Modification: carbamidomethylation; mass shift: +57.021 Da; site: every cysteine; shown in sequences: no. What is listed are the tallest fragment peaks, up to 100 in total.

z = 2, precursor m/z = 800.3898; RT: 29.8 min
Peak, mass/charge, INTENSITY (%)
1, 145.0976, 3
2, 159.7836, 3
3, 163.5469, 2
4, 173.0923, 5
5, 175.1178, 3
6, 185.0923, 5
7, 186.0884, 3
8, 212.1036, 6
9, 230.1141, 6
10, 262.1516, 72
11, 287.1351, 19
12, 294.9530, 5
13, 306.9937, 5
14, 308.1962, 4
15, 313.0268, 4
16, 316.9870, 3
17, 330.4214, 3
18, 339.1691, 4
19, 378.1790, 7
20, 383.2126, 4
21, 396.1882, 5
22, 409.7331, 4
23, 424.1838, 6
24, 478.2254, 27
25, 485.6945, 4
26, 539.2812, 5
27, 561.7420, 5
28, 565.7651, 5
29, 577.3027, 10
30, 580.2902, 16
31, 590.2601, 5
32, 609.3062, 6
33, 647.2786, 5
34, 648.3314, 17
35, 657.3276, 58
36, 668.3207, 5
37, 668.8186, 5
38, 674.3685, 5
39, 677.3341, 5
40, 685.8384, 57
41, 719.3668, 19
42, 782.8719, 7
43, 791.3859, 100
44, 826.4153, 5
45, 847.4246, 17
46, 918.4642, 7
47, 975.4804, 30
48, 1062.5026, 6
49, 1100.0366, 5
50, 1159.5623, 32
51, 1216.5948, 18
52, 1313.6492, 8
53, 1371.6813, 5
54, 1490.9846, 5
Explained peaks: 791.39: parent-H2O^2; 262.15: y2; 657.33: y14^2; 685.84: y15^2; 1159.56: y12; 975.48: y10; 478.23: y4; 287.14: b3; 719.37: y7; 1216.59: y13; 847.42: y8; 648.33: y6; 580.29: y12^2; 577.30: y5; 1313.65: y14; 918.46: y9; 230.11: b2; 424.18: b5-NH3; 1062.50: y11; 212.10: b2-H2O; 185.09: int PS; 396.19: int PGPSG; 677.33: y15-NH3^2; 339.17: int PGPS; 175.12: y1
Peptide candidates:
  QTGPGPSGAQAAVTDSR (prob. 0.99)
Modifications: none
Chemical formula: C64H106N22O26
Precursor error: +0.1 ppm
Intensity explained: 81%
Bond coverage: 14 of 16
Source protein: Protocadherin alpha-C2 (PCDHAC2, Q9Y5I4)
Residues: 814-830
Neutral mass: 1598.765 Da

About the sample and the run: Derived from Homo sapiens. How were the ions fragmented? By HCD.